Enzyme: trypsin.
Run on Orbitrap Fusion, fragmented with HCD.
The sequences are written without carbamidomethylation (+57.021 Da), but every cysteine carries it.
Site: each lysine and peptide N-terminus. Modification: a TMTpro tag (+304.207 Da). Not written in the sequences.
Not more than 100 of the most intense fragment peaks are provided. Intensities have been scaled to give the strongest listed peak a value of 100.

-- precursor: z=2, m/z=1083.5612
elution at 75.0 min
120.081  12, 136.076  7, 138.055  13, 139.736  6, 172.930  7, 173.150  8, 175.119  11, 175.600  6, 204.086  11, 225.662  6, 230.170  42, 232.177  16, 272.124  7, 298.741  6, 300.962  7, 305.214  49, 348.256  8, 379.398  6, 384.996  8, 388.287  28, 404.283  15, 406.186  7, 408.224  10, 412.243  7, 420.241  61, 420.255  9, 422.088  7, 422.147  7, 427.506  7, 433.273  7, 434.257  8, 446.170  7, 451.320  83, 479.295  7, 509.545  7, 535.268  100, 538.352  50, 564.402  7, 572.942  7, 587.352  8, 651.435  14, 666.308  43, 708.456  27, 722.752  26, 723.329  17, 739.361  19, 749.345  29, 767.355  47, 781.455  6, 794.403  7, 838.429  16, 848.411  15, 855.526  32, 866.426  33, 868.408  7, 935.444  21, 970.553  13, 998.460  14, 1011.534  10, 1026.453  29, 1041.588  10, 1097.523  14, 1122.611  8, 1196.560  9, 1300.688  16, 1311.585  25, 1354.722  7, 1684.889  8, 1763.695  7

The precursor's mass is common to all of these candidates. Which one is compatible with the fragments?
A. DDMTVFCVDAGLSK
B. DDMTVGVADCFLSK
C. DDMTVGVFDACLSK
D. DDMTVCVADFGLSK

The answer is D. The b and y ion matches total 10 for A, 9 for B, 9 for C and 16 for D.

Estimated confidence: 0.99
Fragment annotation:
* 120.08 = Imm-F
* 305.21 = whole tag
* 420.24 = b1
* 446.17 = int. CVAD
* 451.32 = y1
* 535.27 = b2
* 538.35 = y2
* 651.44 = y3
* 666.31 = b3
* 708.46 = y4
* 739.36 = a4
* 749.35 = b4-18
* 767.36 = b4
* 838.43 = a5
* 848.41 = b5-18
* 855.53 = y5
* 866.43 = b5
* 970.55 = y6
* 998.46 = a6
* 1026.45 = b6
* 1041.59 = y7
* 1196.56 = b8
* 1300.69 = y9
* 1311.59 = b9